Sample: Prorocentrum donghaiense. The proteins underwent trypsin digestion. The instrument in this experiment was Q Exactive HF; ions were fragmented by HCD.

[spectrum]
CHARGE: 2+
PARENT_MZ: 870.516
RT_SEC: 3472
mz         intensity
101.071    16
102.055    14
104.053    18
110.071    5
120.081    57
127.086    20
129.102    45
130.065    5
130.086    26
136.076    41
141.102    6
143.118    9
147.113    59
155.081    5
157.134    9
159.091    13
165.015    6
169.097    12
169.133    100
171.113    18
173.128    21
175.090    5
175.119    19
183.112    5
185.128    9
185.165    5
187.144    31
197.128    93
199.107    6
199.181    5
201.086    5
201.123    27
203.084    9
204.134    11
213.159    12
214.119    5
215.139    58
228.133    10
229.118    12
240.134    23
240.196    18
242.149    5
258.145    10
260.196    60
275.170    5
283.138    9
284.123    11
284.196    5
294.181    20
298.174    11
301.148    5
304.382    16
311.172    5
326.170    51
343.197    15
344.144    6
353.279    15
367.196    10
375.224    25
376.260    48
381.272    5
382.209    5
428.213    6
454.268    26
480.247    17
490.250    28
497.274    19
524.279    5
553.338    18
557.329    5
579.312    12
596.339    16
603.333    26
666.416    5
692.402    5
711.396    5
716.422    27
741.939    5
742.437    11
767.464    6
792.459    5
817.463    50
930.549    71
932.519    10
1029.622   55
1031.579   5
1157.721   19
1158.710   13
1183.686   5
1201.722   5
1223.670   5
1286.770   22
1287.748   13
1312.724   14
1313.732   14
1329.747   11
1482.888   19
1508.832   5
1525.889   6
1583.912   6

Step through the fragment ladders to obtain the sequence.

The precursor is at m/z 870.516, its charge is 2+, and its neutral mass is 1739.017 Da.

y series, read from the C-terminus, starting from water plus a proton (19.018):
y1 147.113: +128.095 = K
y2 260.196: +113.083 = L/I
y3 375.224: +115.028 = D
y4 490.250: +115.026 = D
y5 603.333: +113.083 = L/I
y6 716.422: +113.089 = L/I
y7 817.463: +101.041 = T
y8 930.549: +113.086 = L/I
y9 1029.622: +99.073 = V
y10 1157.721: +128.099 = K
y11 1286.770: +129.049 = E
y13 1482.888: +196.118 = a gap that fits P + V (order open)
From: last y ion; to: whole peptide (MH+); difference: 257.14 = a gap that fits E + K, or R + T (order open)

The b-ion series, read from the N-terminus, with a start of 1.007 (one proton):
b? 258.145: +257.138 = a gap that fits E + K, or R + T (order open)
b? 454.268: +196.123 = a gap that fits P + V (order open)
b? 711.396: +257.128 = a gap that fits A + W, or E + K (order open)

What the steps support is <gap 257.138><gap 196.123>EKVLTLLDDLK; they leave the rest open. L is written for L/I.

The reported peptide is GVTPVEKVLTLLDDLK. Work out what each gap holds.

GVT accounts for the 257.138 gap (calc. 257.138).
PV accounts for the 196.123 gap (calc. 196.121).
Peptide mass: 1739.008 Da (calculated).

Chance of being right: 0.99
Peak annotations: 147.113 (y1+) | 260.196 (y2+) | 375.224 (y3+) | 490.250 (y4+) | 603.333 (y5+) | 716.422 (y6+) | 817.463 (y7+) | 930.549 (y8+) | 1029.622 (y9+) | 1157.721 (y10+) | 1286.770 (y11+) | 1482.888 (y13+) | 741.939 (y13++) | 1583.912 (y14+) | 792.459 (y14++) | 258.145 (b3+) | 454.268 (b5+) | 711.396 (b7+) | 130.086 (y1-NH3+) | 240.134 (b3-H2O+) | 129.102 (a2+) | 298.174 (internal VTP) | 326.170 (internal PVE) | 344.144 (internal LDD) | 553.338 (internal PVEKV) | 666.416 (internal PVEKVL) | 102.055 (immonium E)